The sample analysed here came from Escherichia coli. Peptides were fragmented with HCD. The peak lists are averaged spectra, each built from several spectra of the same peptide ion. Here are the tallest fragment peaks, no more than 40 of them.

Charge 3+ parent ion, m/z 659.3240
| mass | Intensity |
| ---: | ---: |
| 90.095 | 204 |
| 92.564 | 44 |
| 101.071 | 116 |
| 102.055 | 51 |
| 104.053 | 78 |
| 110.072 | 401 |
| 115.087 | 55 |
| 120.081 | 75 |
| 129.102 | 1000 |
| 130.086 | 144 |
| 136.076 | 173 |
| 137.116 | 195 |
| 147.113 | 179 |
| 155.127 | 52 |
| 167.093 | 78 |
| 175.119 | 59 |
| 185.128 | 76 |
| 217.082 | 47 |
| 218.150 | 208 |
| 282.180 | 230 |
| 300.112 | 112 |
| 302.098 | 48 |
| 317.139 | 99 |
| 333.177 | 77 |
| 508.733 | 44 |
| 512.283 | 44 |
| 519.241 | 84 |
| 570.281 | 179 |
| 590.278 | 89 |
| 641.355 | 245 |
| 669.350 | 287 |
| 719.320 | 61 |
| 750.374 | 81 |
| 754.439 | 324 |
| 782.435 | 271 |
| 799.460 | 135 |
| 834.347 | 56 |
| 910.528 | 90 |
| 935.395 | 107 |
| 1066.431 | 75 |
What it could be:
#1 C[+57.0215]RPVGVLKMTDEAGEDAK: very strong
Mods: carbamidomethylation on C1; Calculated monoisotopic mass: 1974.9503 Da; Matched intensity: 67%; Backbone bonds with an ion: 13 of 17; Species: Escherichia coli
Fragment annotation: 129.10 -> y1-H2O | 754.44 -> a7 | 669.35 -> b6 | 782.44 -> b7 | 641.36 -> a6 | 218.15 -> y2 | 570.28 -> b5 | 147.11 -> y1 | 130.09 -> y1-NH3 | 300.11 -> b2-NH3 | 935.40 -> y9 | 317.14 -> b2 | 910.53 -> b8 | 590.28 -> y6 | 519.24 -> y5 | 167.09 -> y3++ | 104.05 -> immonium M | 333.18 -> y3 | 1066.43 -> y10 | 719.32 -> y7 | 834.35 -> y8 | 102.06 -> immonium E | 302.10 -> internal GED | 512.28 -> b9-H2O++